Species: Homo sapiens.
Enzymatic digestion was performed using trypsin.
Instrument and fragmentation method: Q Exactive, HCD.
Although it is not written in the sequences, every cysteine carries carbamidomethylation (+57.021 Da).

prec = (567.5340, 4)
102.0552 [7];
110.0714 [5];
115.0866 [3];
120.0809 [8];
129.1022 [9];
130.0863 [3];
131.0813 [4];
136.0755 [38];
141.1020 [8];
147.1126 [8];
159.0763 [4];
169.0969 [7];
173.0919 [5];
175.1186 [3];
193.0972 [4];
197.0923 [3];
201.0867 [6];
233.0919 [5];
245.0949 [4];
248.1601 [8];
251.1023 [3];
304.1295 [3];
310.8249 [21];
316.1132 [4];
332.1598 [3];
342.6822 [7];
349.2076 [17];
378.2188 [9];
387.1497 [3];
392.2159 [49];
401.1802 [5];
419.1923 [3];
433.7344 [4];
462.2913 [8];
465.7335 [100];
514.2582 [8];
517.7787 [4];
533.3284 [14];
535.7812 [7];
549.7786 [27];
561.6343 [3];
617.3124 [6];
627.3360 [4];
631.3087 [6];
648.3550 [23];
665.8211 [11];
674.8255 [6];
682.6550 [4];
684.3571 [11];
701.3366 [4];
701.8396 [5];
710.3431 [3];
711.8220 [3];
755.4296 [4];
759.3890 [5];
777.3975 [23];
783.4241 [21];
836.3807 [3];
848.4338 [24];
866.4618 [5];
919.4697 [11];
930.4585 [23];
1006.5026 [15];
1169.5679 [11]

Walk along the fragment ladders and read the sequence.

The precursor, m/z 567.5340 with charge state 4+, has neutral mass 2266.107 Da.

y ladder (C-terminus first), start = water + proton (19.018):
y1 147.1126: +128.0948 = K
y2 248.1601: +101.0475 = T
y3 349.2076: +101.0475 = T
y4 462.2913: +113.0837 = L/I
y5 533.3284: +71.0371 = A
y6 648.3550: +115.0266 = D
y7 777.3975: +129.0425 = E
y8 848.4338: +71.0363 = A
y9 919.4697: +71.0359 = A
y10 1006.5026: +87.0329 = S
y11 1169.5679: +163.0653 = Y
Delta mass, final y ion to intact peptide (MH+): 1097.55 = a gap that this step does not resolve

In the b series, reading runs from the N-terminus and begins at a proton (1.007):
b 627.3360: +626.3287 = a gap that this step does not resolve
b 684.3571: +57.0211 = G
b 783.4241: +99.0670 = V
b 930.4585: +147.0344 = M(+15.99)

Given the precursor mass, the b ion at 930.4585 and the y ion at 1169.5679 break bonds that are 168.10 apart: a gap that could be A + P

What the steps support is [626.3287 Da]GVM[+15.9949][168.10 Da]YSAAEDALTTK; they leave the rest open. Any L could be I.

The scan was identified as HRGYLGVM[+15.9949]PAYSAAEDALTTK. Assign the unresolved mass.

The gap of 626.3287 is HRGYL, calculated 626.329.
The gap of 168.10 is PA, calculated 168.090.
Whole peptide: calculated 2266.105 Da, measured 2266.107.

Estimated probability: 0.99
Annotated peaks:
mz,ion
147.11,y1
248.16,y2
349.21,y3
462.29,y4
533.33,y5
648.36,y6
777.40,y7
848.43,y8
919.47,y9
1006.50,y10
1169.57,y11
627.34,b5
684.36,b6
342.68,b6^2
783.42,b7
392.22,b7^2
930.46,b8
465.73,b8^2
310.82,b8^3
549.78,b10^2
631.31,b11^2
674.83,b12^2
710.34,b13^2
129.10,y1-H2O
130.09,y1-NH3
759.39,y7-H2O
866.46,b8-CH4SO
665.82,b12-H2O^2
701.34,b13-H2O^2
755.43,a7
131.08,int. SA-CO
141.10,int. PA-CO
159.08,int. SA
169.10,int. PA
173.09,int. AE-CO
201.09,int. AE
233.09,int. YS-H2O
245.09,int. M[+15.9949]P
251.10,int. YS
304.13,int. GVM[+15.9949]
316.11,int. AED
332.16,int. PAY
387.15,int. AAED
419.19,int. PAYS
102.06,imm(E)
110.07,imm(H)
136.08,imm(Y)
701.84,b13-H2O^2 iso1